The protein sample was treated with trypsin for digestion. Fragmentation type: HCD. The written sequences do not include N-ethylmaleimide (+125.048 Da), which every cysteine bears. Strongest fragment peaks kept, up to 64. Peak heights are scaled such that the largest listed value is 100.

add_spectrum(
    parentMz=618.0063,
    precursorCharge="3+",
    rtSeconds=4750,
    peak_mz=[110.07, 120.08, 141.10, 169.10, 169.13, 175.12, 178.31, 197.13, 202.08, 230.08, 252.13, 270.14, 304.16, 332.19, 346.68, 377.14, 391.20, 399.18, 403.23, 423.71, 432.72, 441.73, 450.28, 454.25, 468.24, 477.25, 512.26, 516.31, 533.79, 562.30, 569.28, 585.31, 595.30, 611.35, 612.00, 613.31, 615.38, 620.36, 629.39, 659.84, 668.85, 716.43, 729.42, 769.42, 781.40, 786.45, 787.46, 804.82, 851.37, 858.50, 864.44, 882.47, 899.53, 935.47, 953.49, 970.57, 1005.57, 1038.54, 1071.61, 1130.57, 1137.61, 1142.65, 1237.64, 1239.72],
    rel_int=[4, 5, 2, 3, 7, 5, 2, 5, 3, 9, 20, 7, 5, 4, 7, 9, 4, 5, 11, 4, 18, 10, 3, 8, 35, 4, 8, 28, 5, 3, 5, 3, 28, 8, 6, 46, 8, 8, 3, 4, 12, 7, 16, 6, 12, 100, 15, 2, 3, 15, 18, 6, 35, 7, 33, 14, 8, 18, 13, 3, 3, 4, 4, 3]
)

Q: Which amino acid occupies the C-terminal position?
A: Residue: arginine (R).

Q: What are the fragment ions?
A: 175.12 -> y1, 304.16 -> y2, 403.23 -> y3, 516.31 -> y4, 615.38 -> y5, 729.42 -> y6, 786.45 -> y7, 899.53 -> y8, 970.57 -> y9, 1071.61 -> y10, 1142.65 -> y11, 620.36 -> y12++, 399.18 -> b4, 512.26 -> b5, 613.31 -> b6, 781.40 -> b8, 391.20 -> b8++, 441.73 -> b9++, 953.49 -> b10, 477.25 -> b10++, 533.79 -> b11++, 562.30 -> b12++, 1237.64 -> b13, 668.85 -> b14++, 769.42 -> y7-NH3, 611.35 -> y12-H2O++, 595.30 -> b6-H2O, 346.68 -> b7-H2O++, 864.44 -> b9-H2O, 432.72 -> b9-H2O++, 935.47 -> b10-H2O, 468.24 -> b10-H2O++, 659.84 -> b14-H2O++, 585.31 -> a6, 612.00 -> precursor-H2O+++, 141.10 -> int(PA-CO), 169.10 -> int(PA), 252.13 -> int(TPA-H2O), 270.14 -> int(TPA), 110.07 -> H immonium, 120.08 -> F immonium

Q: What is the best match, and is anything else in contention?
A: HGGFLTPATALGNVLVER, firm
Probably co-isolated: NDFAASLAIANK [z=2] - 230.08 -> b2, 332.19 -> y3, 377.14 -> b3, 716.43 -> y7, 787.46 -> y8, 858.50 -> y9, 1005.57 -> y10